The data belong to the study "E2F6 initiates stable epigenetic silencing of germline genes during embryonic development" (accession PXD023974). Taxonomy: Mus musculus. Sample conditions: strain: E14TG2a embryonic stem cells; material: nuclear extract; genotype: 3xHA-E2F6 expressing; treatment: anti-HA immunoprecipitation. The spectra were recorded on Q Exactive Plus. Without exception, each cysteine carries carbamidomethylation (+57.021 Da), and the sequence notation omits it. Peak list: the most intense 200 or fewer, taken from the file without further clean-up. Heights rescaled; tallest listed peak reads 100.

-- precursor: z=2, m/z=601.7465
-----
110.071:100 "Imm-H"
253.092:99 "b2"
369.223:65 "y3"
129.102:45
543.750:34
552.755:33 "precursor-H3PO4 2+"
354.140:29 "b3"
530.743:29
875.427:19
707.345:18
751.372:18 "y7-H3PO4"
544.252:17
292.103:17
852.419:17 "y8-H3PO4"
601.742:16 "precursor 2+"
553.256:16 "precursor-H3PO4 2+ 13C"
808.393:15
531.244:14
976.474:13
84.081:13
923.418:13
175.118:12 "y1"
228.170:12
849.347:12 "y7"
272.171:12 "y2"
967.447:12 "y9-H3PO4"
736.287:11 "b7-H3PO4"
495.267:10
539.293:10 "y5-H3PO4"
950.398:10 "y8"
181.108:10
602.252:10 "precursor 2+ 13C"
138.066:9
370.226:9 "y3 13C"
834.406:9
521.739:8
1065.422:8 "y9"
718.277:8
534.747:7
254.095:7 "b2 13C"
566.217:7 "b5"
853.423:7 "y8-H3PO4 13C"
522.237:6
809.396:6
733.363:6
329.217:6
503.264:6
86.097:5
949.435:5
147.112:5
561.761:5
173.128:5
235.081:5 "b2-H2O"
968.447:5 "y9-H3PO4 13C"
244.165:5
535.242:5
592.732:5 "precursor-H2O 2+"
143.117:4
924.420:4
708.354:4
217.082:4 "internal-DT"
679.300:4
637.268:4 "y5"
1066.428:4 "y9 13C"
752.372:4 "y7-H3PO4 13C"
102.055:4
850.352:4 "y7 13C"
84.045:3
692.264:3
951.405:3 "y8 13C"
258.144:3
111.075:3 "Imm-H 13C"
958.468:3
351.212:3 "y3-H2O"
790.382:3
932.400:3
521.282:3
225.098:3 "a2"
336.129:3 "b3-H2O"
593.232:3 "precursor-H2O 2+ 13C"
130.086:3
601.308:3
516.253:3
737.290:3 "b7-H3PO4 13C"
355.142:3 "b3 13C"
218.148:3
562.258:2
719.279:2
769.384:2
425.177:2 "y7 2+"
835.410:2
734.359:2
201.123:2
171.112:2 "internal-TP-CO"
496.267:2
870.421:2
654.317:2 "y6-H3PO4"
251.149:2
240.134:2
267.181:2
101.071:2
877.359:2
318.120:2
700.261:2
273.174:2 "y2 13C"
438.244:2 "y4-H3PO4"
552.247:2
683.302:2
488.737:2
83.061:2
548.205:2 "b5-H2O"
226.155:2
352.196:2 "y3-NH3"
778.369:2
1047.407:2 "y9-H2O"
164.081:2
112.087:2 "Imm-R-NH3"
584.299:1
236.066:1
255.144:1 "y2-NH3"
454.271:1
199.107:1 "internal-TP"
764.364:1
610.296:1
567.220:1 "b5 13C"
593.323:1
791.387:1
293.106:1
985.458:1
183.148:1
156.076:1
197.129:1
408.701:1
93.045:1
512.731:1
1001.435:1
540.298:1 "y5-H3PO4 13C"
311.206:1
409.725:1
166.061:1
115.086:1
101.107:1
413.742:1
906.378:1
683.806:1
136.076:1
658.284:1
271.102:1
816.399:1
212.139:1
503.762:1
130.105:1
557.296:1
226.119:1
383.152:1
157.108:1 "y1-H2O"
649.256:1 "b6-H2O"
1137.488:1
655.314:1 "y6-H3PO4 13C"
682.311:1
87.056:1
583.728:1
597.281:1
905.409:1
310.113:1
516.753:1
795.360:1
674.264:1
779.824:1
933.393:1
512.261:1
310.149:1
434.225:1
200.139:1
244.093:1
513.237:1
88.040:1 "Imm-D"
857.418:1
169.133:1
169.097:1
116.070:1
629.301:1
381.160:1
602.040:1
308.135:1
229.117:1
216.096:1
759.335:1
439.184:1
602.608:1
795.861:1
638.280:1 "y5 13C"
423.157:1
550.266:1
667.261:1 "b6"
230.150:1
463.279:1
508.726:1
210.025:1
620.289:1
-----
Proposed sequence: HDTPDTS(ph)PPR
Reliability: fairly high, 95%
Alternatives: none found
Mods: phosphorylation on S7 | Cleavages seen: 8 of 9 | From protein: BUD13 homolog (Bud13, Q8R149) | Measured neutral mass: 1201.478 Da